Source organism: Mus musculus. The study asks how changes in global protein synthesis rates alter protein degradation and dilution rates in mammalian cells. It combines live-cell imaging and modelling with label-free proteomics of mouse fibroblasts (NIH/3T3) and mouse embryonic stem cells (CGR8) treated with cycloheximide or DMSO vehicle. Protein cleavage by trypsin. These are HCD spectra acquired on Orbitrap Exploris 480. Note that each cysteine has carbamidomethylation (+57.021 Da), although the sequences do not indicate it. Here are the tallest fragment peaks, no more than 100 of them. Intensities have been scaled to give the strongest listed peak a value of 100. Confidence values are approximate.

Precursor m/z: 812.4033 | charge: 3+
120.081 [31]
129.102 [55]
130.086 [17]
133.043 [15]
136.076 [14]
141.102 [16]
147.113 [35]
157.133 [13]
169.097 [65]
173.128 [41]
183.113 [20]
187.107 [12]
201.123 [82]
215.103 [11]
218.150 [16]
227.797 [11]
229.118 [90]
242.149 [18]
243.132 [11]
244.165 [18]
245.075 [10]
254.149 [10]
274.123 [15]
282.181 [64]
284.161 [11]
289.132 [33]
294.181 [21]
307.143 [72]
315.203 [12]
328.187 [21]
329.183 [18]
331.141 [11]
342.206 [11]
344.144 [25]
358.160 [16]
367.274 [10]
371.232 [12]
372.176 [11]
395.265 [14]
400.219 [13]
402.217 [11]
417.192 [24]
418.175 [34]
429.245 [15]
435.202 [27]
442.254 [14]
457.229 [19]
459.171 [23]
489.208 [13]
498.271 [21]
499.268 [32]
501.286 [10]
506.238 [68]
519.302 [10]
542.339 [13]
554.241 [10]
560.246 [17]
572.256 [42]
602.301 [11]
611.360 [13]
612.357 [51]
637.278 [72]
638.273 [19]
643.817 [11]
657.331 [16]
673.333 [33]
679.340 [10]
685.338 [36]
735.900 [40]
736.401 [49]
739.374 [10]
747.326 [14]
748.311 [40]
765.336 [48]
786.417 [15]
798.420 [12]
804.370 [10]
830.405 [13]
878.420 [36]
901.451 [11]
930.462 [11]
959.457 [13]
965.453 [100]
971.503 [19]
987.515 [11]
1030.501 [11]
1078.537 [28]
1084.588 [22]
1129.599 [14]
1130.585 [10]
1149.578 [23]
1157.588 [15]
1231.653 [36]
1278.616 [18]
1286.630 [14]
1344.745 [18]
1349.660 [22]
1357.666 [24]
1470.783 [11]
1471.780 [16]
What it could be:
  IDVEDILCKAEAISLQMAQCK [confident]
Molecular formula: C102H175N27O35S3 | Theoretical neutral mass: 2434.1906 Da | Intensity explained: 56% | Bonds covered: 19 of 20 | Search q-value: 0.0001
Matched peaks:
965.453 y8
229.118 b2
201.123 a2
637.278 y5
307.143 y2
506.238 y4
129.102 y1-H2O
765.336 y6
572.256 b5
748.311 y6-NH3
878.420 y7
685.338 b6
147.113 y1
418.175 y3-NH3
289.132 y2-H2O
1078.537 y9
435.202 y3
344.144 int DVE
1357.666 b12
417.192 y3-H2O
1149.578 y10
459.171 int DVED
1349.660 y12
328.187 b3
457.229 b4
329.183 int KAE
242.149 int LQ
1278.616 y11
130.086 y1-NH3
358.160 int EDI
133.043 imm(C(cam))
274.123 int LC
1157.588 b10
1286.630 b11
489.208 y4-NH3
400.219 int KAEA
798.420 b7
187.107 int DV-CO
643.817 b11(2+)
215.103 int DV
402.217 int LCK
331.141 int QMA
554.241 b5-H2O
245.075 int ED
679.340 b12(2+)
739.374 y13(2+)